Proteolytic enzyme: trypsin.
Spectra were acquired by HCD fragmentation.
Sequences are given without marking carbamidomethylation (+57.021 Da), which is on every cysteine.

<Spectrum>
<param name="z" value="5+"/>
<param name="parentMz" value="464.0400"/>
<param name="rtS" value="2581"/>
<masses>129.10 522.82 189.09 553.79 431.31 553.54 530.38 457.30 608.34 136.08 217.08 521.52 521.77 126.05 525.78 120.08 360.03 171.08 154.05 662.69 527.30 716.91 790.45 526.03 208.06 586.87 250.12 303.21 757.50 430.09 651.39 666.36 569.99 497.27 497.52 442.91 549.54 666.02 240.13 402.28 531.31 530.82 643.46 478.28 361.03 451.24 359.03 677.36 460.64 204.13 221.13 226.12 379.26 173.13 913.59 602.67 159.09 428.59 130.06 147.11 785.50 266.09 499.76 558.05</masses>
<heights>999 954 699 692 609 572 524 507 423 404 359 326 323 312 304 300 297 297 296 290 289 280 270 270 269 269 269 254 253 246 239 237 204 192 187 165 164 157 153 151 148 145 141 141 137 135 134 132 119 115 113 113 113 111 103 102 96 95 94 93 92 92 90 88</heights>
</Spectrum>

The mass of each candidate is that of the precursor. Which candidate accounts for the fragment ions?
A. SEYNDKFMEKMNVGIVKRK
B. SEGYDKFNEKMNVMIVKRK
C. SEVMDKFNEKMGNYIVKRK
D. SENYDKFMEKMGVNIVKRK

Select D (SENYDKFMEKMGVNIVKRK). Matched b and y ions stand at 17 for A, 6 for B, 6 for C and 20 for D.

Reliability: 90%
Ion assignments:
147.11  y1
303.21  y2
431.31  y3
530.38  y4
643.46  y5
757.50  y6
379.26  y6++
913.59  y8
457.30  y8++
522.82  y9++
586.87  y10++
651.39  y11++
716.91  y12++
478.28  y12+++
790.45  y13++
527.30  y13+++
569.99  y14+++
608.34  y15+++
662.69  y16+++
217.08  b2
129.10  y1-H2O
189.09  a2
460.64  precursor-NH3^5
120.08  immonium F
136.08  immonium Y